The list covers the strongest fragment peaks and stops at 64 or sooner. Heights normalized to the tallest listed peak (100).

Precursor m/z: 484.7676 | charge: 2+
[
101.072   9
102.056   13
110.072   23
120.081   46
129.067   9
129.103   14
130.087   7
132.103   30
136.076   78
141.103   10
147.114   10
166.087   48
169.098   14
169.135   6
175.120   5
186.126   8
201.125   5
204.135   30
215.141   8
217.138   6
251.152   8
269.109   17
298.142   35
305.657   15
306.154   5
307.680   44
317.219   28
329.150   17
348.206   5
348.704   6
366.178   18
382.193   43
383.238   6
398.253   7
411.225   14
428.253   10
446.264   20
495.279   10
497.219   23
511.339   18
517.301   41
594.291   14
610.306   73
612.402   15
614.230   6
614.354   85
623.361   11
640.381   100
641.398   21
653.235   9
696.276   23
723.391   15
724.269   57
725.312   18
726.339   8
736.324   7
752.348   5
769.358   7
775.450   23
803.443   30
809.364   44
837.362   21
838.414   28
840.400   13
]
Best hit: QRIIEYF [90%]
Modifications: none | Molecular formula: C46H69N11O12 | Calculated monoisotopic mass: 967.5127 Da | Error: +8.2 ppm | Backbone bonds with an ion: 4 of 6 | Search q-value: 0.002 | Measured neutral mass: 967.521 Da | Termini: one end was not made by the enzyme | Residues the ladder does not order: Q1-I3
Peak labels: 101.07 is a1+, 102.06 is E immonium, 120.08 is F immonium, 136.08 is Y immonium, 166.09 is y1+, 329.15 is y2+, 398.25 is b3+, 511.34 is b4+, 640.38 is b5+, 775.45 is a6+, 803.44 is b6+

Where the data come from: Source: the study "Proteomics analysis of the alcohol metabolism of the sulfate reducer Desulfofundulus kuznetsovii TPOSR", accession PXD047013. The sample was taken from Desulfofundulus sp. TPOSR. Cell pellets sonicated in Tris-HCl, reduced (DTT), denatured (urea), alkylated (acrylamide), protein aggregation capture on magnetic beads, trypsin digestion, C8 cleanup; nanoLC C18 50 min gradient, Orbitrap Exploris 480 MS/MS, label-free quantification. Recorded for this sample: strain: TPOSR (DSM 110707); genome: GCF_011393055.1; material: cells; time: mid-exponential phase. The enzyme used for digestion was trypsin. The peptide ions were fragmented by HCD; the mass spectrometer was Orbitrap Exploris 480.